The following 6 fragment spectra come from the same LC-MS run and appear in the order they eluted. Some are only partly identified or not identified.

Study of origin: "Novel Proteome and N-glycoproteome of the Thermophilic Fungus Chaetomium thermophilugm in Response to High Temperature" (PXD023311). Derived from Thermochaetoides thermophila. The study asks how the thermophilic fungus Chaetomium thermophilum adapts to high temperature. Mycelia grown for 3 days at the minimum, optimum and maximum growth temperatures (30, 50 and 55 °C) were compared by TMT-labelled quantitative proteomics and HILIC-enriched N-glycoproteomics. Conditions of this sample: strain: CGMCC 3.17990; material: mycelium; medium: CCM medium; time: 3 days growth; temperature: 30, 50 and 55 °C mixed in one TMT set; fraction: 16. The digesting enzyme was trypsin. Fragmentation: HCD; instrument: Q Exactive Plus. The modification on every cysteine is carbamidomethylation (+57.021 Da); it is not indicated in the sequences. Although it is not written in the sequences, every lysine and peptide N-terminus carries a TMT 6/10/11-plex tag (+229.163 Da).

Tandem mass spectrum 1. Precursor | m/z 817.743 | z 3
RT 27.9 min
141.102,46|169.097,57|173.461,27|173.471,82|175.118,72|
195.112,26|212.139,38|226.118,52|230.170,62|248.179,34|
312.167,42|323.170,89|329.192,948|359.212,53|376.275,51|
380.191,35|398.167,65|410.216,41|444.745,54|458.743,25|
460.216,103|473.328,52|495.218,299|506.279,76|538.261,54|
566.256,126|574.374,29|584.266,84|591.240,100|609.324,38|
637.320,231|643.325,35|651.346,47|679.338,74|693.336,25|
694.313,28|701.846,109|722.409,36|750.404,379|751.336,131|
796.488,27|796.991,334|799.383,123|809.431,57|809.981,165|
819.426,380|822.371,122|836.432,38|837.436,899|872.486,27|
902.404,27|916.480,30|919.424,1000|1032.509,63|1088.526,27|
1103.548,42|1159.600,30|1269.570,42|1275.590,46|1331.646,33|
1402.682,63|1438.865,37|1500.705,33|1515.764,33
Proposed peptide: EFMLSPP(+15.99)QGDALPAGSYDPGR selected as M+1
How sure: 50%
Runners-up: EFMLSP(+15.99)PQGDALPAGSYDPGR selected as M+1 (40%)
Positional isomers that this scan does not fully resolve.
Taxon: Chaetomium thermophilum
Peak identities (top candidate):
141.102,46 <internal PA-CO>|169.097,57 <internal PA>|173.461,27 <?>|173.471,82 <?>|175.118,72 <y1>|
195.112,26 <?>|212.139,38 <?>|226.118,52 <internal PAG>|230.170,62 <tag ion>|248.179,34 <?>|
312.167,42 <y3-NH3>|323.170,89 <?>|329.192,948 <y3>|359.212,53 <b1>|376.275,51 <?>|
380.191,35 <?>|398.167,65 <?>|410.216,41 <?>|444.745,54 <?>|458.743,25 <?>|
460.216,103 <y9(2+)>|473.328,52 <?>|495.218,299 <?>|506.279,76 <b2>|538.261,54 <?>|
566.256,126 <?>|574.374,29 <?>|584.266,84 <?>|591.240,100 <internal PAGSYD>|609.324,38 <a3>|
637.320,231 <b3>|643.325,35 <?>|651.346,47 <?>|679.338,74 <?>|693.336,25 <?>|
694.313,28 <y6>|701.846,109 <?>|722.409,36 <a4>|750.404,379 <b4>|751.336,131 <y7>|
796.488,27 <?>|796.991,334 <?>|799.383,123 <?>|809.431,57 <?>|809.981,165 <?>|
819.426,380 <b5-H2O>|822.371,122 <y8>|836.432,38 <?>|837.436,899 <b5>|872.486,27 <?>|
902.404,27 <y9-NH3>|916.480,30 <b6-H2O>|919.424,1000 <y9>|1032.509,63 <y10>|1088.526,27 <?>|
1103.548,42 <y11>|1159.600,30 <?>|1269.570,42 <?>|1275.590,46 <y13>|1331.646,33 <?>|
1402.682,63 <?>|1438.865,37 <?>|1500.705,33 <?>|1515.764,33 <?>

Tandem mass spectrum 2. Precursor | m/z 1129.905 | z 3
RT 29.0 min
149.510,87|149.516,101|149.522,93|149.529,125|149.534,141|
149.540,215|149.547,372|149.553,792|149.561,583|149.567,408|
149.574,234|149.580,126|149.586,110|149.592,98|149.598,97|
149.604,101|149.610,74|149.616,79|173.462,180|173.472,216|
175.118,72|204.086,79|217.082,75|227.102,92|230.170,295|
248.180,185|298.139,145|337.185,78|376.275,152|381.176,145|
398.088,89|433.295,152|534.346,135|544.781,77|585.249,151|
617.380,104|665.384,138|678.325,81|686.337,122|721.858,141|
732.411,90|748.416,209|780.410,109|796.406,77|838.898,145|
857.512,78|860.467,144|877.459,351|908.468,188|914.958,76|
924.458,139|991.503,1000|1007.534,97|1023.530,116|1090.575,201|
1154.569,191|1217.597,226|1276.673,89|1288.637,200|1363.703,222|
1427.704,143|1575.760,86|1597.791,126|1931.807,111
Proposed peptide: YQQVENPEATADTLGISSVM(+15.99)VQDMTGK selected as M+1
How sure: 98%
Theoretical neutral mass: 3385.6787 Da | Share of listed intensity explained: 39% | Taxon: Chaetomium thermophilum
Peak identities:
149.510,87 <?>|149.516,101 <?>|149.522,93 <?>|149.529,125 <?>|149.534,141 <?>|
149.540,215 <?>|149.547,372 <?>|149.553,792 <?>|149.561,583 <?>|149.567,408 <?>|
149.574,234 <?>|149.580,126 <?>|149.586,110 <?>|149.592,98 <?>|149.598,97 <?>|
149.604,101 <?>|149.610,74 <?>|149.616,79 <?>|173.462,180 <?>|173.472,216 <?>|
175.118,72 <?>|204.086,79 <?>|217.082,75 <?>|227.102,92 <?>|230.170,295 <tag ion>|
248.180,185 <?>|298.139,145 <internal PEA>|337.185,78 <?>|376.275,152 <y1>|381.176,145 <?>|
398.088,89 <?>|433.295,152 <y2>|534.346,135 <y3>|544.781,77 <?>|585.249,151 <internal PEATAD>|
617.380,104 <?>|665.384,138 <y4>|678.325,81 <?>|686.337,122 <?>|721.858,141 <?>|
732.411,90 <?>|748.416,209 <b4>|780.410,109 <y5>|796.406,77 <?>|838.898,145 <?>|
857.512,78 <?>|860.467,144 <?>|877.459,351 <b5>|908.468,188 <y6>|914.958,76 <?>|
924.458,139 <?>|991.503,1000 <b6>|1007.534,97 <y7>|1023.530,116 <?>|1090.575,201 <y8-CH4SO>|
1154.569,191 <y8>|1217.597,226 <b8>|1276.673,89 <y10-CH4SO>|1288.637,200 <b9>|1363.703,222 <y11-CH4SO>|
1427.704,143 <y11>|1575.760,86 <?>|1597.791,126 <?>|1931.807,111 <?>

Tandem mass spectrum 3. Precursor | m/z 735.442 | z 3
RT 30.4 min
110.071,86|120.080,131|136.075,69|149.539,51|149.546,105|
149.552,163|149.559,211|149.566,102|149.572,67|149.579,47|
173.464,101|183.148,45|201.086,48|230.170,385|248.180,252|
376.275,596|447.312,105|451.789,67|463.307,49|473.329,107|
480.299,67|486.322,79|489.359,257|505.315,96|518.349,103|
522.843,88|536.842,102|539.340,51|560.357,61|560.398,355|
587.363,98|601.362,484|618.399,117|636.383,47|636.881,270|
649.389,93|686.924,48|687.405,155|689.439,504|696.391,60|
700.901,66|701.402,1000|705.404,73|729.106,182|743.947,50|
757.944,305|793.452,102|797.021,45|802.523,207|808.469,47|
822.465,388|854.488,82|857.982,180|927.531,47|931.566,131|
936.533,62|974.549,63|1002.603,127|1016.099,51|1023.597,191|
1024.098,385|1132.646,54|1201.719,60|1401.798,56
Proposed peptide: EKVSGLEAEIEALK selected as M+1
How sure: 98%
Theoretical neutral mass: 2202.3080 Da | Share of listed intensity explained: 58% | Taxon: Chaetomium thermophilum
Peak identities:
110.071,86 <?>|120.080,131 <?>|136.075,69 <?>|149.539,51 <?>|149.546,105 <?>|
149.552,163 <?>|149.559,211 <?>|149.566,102 <?>|149.572,67 <?>|149.579,47 <?>|
173.464,101 <?>|183.148,45 <?>|201.086,48 <internal EA>|230.170,385 <tag ion>|248.180,252 <?>|
376.275,596 <y1>|447.312,105 <?>|451.789,67 <b4(2+)>|463.307,49 <?>|473.329,107 <?>|
480.299,67 <b5(2+)>|486.322,79 <?>|489.359,257 <y2>|505.315,96 <?>|518.349,103 <?>|
522.843,88 <?>|536.842,102 <b6(2+)>|539.340,51 <?>|560.357,61 <?>|560.398,355 <y3>|
587.363,98 <?>|601.362,484 <b7(2+)>|618.399,117 <?>|636.383,47 <?>|636.881,270 <b8(2+)>|
649.389,93 <?>|686.924,48 <?>|687.405,155 <?>|689.439,504 <y4>|696.391,60 <?>|
700.901,66 <?>|701.402,1000 <b9(2+)>|705.404,73 <?>|729.106,182 <prec-H2O(3+)>|743.947,50 <?>|
757.944,305 <b10(2+)>|793.452,102 <?>|797.021,45 <?>|802.523,207 <y5>|808.469,47 <?>|
822.465,388 <b11(2+)>|854.488,82 <?>|857.982,180 <b12(2+)>|927.531,47 <?>|931.566,131 <y6>|
936.533,62 <?>|974.549,63 <?>|1002.603,127 <y7>|1016.099,51 <?>|1023.597,191 <?>|
1024.098,385 <?>|1132.646,54 <?>|1201.719,60 <b7>|1401.798,56 <b9>

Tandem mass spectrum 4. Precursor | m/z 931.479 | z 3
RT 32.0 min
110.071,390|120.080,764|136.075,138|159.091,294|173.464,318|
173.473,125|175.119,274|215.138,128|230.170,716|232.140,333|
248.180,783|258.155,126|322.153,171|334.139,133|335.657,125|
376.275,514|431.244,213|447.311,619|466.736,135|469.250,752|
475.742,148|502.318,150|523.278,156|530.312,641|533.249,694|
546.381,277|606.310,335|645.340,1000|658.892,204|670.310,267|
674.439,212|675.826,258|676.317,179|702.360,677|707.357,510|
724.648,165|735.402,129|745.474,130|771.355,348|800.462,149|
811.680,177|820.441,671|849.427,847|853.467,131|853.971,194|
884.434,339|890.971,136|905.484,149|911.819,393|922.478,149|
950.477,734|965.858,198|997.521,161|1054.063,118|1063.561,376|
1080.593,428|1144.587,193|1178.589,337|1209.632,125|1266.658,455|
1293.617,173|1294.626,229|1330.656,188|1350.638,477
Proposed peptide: GGSVN(+0.98)GFTLDNGLGEFILTHPNM(+15.99)R
How sure: 90%
Theoretical neutral mass: 2791.3802 Da | Share of listed intensity explained: 64% | Taxon: Chaetomium thermophilum
Peak identities:
110.071,390 <imm(H)>|120.080,764 <imm(F)>|136.075,138 <?>|159.091,294 <?>|173.464,318 <?>|
173.473,125 <?>|175.119,274 <y1>|215.138,128 <internal TL>|230.170,716 <tag ion>|232.140,333 <?>|
248.180,783 <?>|258.155,126 <y2-CH4SO>|322.153,171 <y2>|334.139,133 <internal GEF>|335.657,125 <y5(2+)>|
376.275,514 <?>|431.244,213 <b3>|447.311,619 <?>|466.736,135 <?>|469.250,752 <y4-CH4SO>|
475.742,148 <?>|502.318,150 <a4>|523.278,156 <?>|530.312,641 <b4>|533.249,694 <y4>|
546.381,277 <?>|606.310,335 <y5-CH4SO>|645.340,1000 <b5>|658.892,204 <?>|670.310,267 <y5>|
674.439,212 <?>|675.826,258 <?>|676.317,179 <?>|702.360,677 <b6>|707.357,510 <y6-CH4SO>|
724.648,165 <?>|735.402,129 <?>|745.474,130 <?>|771.355,348 <y6>|800.462,149 <?>|
811.680,177 <?>|820.441,671 <y7-CH4SO>|849.427,847 <b7>|853.467,131 <?>|853.971,194 <?>|
884.434,339 <y7>|890.971,136 <?>|905.484,149 <?>|911.819,393 <?>|922.478,149 <a8>|
950.477,734 <b8>|965.858,198 <?>|997.521,161 <y8>|1054.063,118 <?>|1063.561,376 <b9>|
1080.593,428 <y9-CH4SO>|1144.587,193 <y9>|1178.589,337 <b10>|1209.632,125 <y10-CH4SO>|1266.658,455 <y11-CH4SO>|
1293.617,173 <?>|1294.626,229 <?>|1330.656,188 <y11>|1350.638,477 <?>

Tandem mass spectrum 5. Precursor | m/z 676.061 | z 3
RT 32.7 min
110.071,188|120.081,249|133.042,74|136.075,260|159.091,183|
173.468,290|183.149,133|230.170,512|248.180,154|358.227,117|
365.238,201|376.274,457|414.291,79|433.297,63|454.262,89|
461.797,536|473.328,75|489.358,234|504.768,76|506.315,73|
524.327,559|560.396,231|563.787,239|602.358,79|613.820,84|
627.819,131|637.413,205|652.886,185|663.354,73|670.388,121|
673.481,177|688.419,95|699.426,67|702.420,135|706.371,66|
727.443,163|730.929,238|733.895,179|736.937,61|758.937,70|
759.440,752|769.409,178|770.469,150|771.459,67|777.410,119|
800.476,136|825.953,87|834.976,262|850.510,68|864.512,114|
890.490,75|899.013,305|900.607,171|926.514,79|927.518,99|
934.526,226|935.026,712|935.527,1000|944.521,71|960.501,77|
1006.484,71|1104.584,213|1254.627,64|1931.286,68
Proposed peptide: QGYQAIVDGAVLAIK, carrying a sodium ion in place of a proton (+21.982 Da) at an undetermined site
How sure: 90%
Taxon: Chaetomium thermophilum
Peak identities:
110.071,188 <?>|120.081,249 <?>|133.042,74 <?>|136.075,260 <imm(Y)>|159.091,183 <?>|
173.468,290 <?>|183.149,133 <?>|230.170,512 <tag ion>|248.180,154 <?>|358.227,117 <b1>|
365.238,201 <?>|376.274,457 <y1>|414.291,79 <?>|433.297,63 <?>|454.262,89 <?>|
461.797,536 <?>|473.328,75 <?>|489.358,234 <y2>|504.768,76 <?>|506.315,73 <?>|
524.327,559 <?>|560.396,231 <y3>|563.787,239 <?>|602.358,79 <?>|613.820,84 <?>|
627.819,131 <?>|637.413,205 <?>|652.886,185 <?>|663.354,73 <?>|670.388,121 <prec-NH3(3+)>|
673.481,177 <y4>|688.419,95 <?>|699.426,67 <?>|702.420,135 <?>|706.371,66 <b4>|
727.443,163 <?>|730.929,238 <?>|733.895,179 <?>|736.937,61 <?>|758.937,70 <?>|
759.440,752 <?>|769.409,178 <?>|770.469,150 <?>|771.459,67 <?>|777.410,119 <b5>|
800.476,136 <?>|825.953,87 <?>|834.976,262 <y14(2+)>|850.510,68 <?>|864.512,114 <?>|
890.490,75 <b6>|899.013,305 <?>|900.607,171 <y7>|926.514,79 <?>|927.518,99 <?>|
934.526,226 <?>|935.026,712 <?>|935.527,1000 <?>|944.521,71 <?>|960.501,77 <?>|
1006.484,71 <?>|1104.584,213 <?>|1254.627,64 <b10>|1931.286,68 <?>

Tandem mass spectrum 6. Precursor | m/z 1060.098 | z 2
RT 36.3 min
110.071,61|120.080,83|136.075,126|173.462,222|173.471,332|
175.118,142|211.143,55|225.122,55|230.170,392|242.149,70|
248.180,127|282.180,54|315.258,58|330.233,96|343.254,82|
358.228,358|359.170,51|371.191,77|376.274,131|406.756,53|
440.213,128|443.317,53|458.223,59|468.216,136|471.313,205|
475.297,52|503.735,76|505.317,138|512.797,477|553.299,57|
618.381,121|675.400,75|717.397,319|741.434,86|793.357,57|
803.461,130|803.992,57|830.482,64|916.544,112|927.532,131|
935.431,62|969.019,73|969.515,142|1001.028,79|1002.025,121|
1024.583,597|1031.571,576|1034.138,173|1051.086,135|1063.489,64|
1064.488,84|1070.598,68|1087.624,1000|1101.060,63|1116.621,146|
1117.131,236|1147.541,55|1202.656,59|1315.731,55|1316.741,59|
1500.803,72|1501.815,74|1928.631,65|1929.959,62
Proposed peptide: QLFGQLDPNFIQSLLR selected as M+1
How sure: 99%
Theoretical neutral mass: 2117.1836 Da | Share of listed intensity explained: 44% | Taxon: Chaetomium thermophilum
Peak identities:
110.071,61 <?>|120.080,83 <imm(F)>|136.075,126 <?>|173.462,222 <?>|173.471,332 <?>|
175.118,142 <y1>|211.143,55 <?>|225.122,55 <?>|230.170,392 <tag ion>|242.149,70 <?>|
248.180,127 <?>|282.180,54 <?>|315.258,58 <?>|330.233,96 <a1>|343.254,82 <?>|
358.228,358 <b1>|359.170,51 <internal PNF>|371.191,77 <?>|376.274,131 <?>|406.756,53 <?>|
440.213,128 <internal LDPN>|443.317,53 <a2>|458.223,59 <?>|468.216,136 <?>|471.313,205 <b2>|
475.297,52 <?>|503.735,76 <?>|505.317,138 <?>|512.797,477 <?>|553.299,57 <?>|
618.381,121 <b3>|675.400,75 <b4>|717.397,319 <?>|741.434,86 <?>|793.357,57 <?>|
803.461,130 <b5>|803.992,57 <?>|830.482,64 <?>|916.544,112 <b6>|927.532,131 <?>|
935.431,62 <?>|969.019,73 <?>|969.515,142 <?>|1001.028,79 <?>|1002.025,121 <?>|
1024.583,597 <?>|1031.571,576 <b7>|1034.138,173 <?>|1051.086,135 <prec-NH3(2+)>|1063.489,64 <?>|
1064.488,84 <?>|1070.598,68 <y9-NH3>|1087.624,1000 <y9>|1101.060,63 <?>|1116.621,146 <?>|
1117.131,236 <?>|1147.541,55 <?>|1202.656,59 <y10>|1315.731,55 <y11>|1316.741,59 <y11+i>|
1500.803,72 <y13>|1501.815,74 <y13+i>|1928.631,65 <?>|1929.959,62 <?>